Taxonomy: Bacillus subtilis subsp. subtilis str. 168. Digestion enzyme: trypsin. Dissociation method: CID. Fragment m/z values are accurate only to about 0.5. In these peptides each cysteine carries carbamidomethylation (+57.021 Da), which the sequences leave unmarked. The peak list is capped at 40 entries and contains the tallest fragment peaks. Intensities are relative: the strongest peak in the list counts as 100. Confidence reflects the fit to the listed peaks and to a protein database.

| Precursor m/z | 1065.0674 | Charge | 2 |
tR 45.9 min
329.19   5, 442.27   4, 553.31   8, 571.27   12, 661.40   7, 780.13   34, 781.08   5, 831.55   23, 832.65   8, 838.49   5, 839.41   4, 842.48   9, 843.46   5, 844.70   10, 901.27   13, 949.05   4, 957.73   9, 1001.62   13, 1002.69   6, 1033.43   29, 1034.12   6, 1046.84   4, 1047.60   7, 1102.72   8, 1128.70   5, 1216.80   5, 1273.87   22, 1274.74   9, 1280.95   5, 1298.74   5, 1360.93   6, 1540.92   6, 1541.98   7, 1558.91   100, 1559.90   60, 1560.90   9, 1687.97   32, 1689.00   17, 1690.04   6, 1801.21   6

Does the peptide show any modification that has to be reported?
None.

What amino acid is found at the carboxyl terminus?
Lysine (K)

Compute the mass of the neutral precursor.
The neutral mass is 2128.120 Da, from (m/z − 1.00728) × 2.

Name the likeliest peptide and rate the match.
NTIIEPTSGNTGIGLAMVAAAK
Estimated probability: 99%

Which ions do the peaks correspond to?
329.19 b3
553.31 b5-H2O
571.27 b5
661.40 y7
780.13 y17 2+
831.55 y9
832.65 y9 isotope
838.49 b8-H2O
844.70 y18 2+
901.27 y19 2+
957.73 y20 2+
1001.62 y11
1002.69 y11 isotope
1102.72 y12
1128.70 b11
1216.80 y13
1273.87 y14
1274.74 y14 isotope
1298.74 b13
1360.93 y15
1540.92 y17-H2O
1541.98 y17-NH3
1558.91 y17
1559.90 y17 isotope
1687.97 y18
1689.00 y18 isotope
1801.21 y19

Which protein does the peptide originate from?
Cysteine synthase (cysK, P37887), residues 66 to 87.

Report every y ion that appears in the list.
y7, y9, y11, y12, y13, y14, y15, y17, y18, y19 and y20.

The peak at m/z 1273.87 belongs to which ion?
m/z 1273.87, ion y14, the last 14 residues (GNTGIGLAMVAAAK), charge 1+.